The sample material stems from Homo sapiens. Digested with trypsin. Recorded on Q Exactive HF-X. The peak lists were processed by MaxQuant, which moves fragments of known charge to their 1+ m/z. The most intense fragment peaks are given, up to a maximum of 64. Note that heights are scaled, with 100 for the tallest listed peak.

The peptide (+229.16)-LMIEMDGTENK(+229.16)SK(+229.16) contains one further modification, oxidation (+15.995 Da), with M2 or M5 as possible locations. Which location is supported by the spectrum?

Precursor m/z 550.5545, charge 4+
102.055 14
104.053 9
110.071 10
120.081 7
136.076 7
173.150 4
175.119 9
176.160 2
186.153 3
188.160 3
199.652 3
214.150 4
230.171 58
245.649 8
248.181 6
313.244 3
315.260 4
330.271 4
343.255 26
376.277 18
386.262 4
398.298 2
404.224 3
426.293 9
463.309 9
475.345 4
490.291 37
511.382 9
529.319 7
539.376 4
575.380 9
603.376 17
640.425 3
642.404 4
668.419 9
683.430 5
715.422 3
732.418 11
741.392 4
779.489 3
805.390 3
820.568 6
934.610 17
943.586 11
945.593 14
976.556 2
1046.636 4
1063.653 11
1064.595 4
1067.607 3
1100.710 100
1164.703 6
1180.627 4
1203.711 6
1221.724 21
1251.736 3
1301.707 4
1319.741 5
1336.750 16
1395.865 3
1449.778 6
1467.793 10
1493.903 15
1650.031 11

A modification at M2 accounts for b2 at 490.291, b3 at 603.376 and b4 at 732.418, whereas one at M5 does not. The answer is M2, corresponding to (+229.16)-LM(+15.99)IEMDGTENK(+229.16)SK(+229.16).

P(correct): 0.99
Peak identities:
230.171  whole tag
490.291  b2
343.255  b1
1221.724  y7
376.277  y1
603.376  b3
934.610  y4
1336.750  y8
102.055  imm. E
732.418  b4
1063.653  y5
1467.793  y9
463.309  y2
575.380  a3
426.293  b2-64
668.419  b4-64
104.053  imm. M
1203.711  y7-18
1164.703  y6
820.568  y3
1449.778  y9-18
315.260  a1
1046.636  y5-17
539.376  b3-64